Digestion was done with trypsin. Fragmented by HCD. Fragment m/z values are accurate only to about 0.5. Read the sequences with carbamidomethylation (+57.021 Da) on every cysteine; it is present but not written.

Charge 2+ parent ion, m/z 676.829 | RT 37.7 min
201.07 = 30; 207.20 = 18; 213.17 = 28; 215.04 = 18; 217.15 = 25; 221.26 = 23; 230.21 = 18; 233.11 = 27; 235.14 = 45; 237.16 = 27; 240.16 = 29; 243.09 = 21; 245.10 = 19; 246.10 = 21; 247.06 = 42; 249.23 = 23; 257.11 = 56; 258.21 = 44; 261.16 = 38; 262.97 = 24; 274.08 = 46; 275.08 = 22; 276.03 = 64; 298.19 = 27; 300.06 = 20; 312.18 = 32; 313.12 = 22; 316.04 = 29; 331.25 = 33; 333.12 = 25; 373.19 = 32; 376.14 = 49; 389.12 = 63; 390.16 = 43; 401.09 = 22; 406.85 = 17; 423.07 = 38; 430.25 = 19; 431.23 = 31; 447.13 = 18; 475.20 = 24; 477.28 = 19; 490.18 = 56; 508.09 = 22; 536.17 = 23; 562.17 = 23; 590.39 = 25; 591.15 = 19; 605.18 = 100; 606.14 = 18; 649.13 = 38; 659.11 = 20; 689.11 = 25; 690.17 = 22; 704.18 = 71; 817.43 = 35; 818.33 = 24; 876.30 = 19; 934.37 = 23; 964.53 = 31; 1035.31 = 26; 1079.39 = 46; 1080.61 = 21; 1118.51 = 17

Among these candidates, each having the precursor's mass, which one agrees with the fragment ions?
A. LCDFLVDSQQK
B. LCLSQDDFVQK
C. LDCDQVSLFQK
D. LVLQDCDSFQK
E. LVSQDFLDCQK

Final answer: A, LCDFLVDSQQK. b and y ions that find a matching peak: 11 for A, 4 for B, 5 for C, 3 for D and 4 for E.

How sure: 99%
Peaks accounted for:
m/z 605.18: y5
m/z 704.18: y6
m/z 389.12: b3
m/z 490.18: y4
m/z 257.11: y2-H2O
m/z 274.08: b2
m/z 1079.39: y9
m/z 649.13: b5
m/z 817.43: y7
m/z 964.53: y8
m/z 536.17: b4
m/z 508.09: a4
m/z 246.10: a2
m/z 606.14: y5 13C